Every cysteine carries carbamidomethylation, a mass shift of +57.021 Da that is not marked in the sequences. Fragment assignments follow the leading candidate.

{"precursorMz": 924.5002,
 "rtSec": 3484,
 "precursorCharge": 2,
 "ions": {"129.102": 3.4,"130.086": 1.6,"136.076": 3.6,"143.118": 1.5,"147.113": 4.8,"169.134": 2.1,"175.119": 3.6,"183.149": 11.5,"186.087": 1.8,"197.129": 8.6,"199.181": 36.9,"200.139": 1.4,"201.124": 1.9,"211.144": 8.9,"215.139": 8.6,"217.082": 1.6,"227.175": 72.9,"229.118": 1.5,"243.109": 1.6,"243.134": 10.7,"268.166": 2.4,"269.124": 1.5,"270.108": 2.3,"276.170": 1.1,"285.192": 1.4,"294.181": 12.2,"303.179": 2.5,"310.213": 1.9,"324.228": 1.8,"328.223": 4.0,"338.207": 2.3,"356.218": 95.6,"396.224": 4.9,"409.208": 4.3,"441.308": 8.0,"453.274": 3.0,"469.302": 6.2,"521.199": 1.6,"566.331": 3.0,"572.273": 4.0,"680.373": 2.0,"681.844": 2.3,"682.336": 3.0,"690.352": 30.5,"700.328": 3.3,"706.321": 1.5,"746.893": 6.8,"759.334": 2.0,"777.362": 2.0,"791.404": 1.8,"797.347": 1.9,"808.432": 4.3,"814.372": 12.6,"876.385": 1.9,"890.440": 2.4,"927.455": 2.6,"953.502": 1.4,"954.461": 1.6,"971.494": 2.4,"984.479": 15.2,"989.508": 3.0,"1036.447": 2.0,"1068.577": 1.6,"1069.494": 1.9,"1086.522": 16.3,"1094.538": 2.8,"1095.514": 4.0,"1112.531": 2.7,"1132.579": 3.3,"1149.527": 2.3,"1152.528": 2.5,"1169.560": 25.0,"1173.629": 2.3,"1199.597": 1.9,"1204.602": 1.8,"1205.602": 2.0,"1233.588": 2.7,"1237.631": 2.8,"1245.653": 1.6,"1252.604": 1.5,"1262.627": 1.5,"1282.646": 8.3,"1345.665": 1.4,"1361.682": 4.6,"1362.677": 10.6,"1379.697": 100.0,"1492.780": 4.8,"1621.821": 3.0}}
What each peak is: 129.102 y1-H2O, 130.086 y1-NH3, 136.076 immonium Y, 147.113 y1, 183.149 int. IP-CO, 186.087 int. GQ, 199.181 a2, 211.144 int. IP, 215.139 int. LE-CO, 227.175 b2, 243.109 int. NQ, 243.134 int. LE, 268.166 int. PLG, 276.170 y2-H2O, 294.181 y2, 324.228 int. IPL, 328.223 a3, 338.207 b3-H2O, 356.218 b3, 396.224 int. PLGQ, 409.208 y3, 441.308 a4, 453.274 int. LEIP, 469.302 b4, 521.199 int. NQYD, 566.331 int. PLGQGI, 572.273 y4, 681.844 y12-NH3²⁺, 690.352 y12²⁺, 700.328 y5, 746.893 y13²⁺, 797.347 y6-NH3, 814.372 y6, 927.455 y7, 984.479 y8, 1095.514 y9-NH3, 1112.531 y9, 1152.528 y10-NH3, 1169.560 y10, 1282.646 y11, 1361.682 y12-H2O, 1362.677 y12-NH3, 1379.697 y12, 1492.780 y13, 1621.821 y14
First choice: LLEIPLGQGINQYDFK (confident, 99%)
PTMs: none | Mass error: +1.6 ppm | Matched intensity: 83% | Bond coverage: 14 of 15 | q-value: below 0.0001 | Source protein: Bifunctional purine biosynthesis protein PurH (purH, Q0KEC0) | Residues the ladder does not order: none

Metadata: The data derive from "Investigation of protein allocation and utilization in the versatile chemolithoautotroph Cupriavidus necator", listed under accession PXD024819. Taxon: Cupriavidus necator H16. Sample details: strain: H16 (DSM 428); genome: GCA_000009285.2; material: whole cells; setting: chemostat steady state; medium: minimal medium, ammonium limitation (fructose carbon source); dilution rate: 0.25 per hour. Digestion enzyme: trypsin. Run on Q Exactive HF, fragmented with HCD.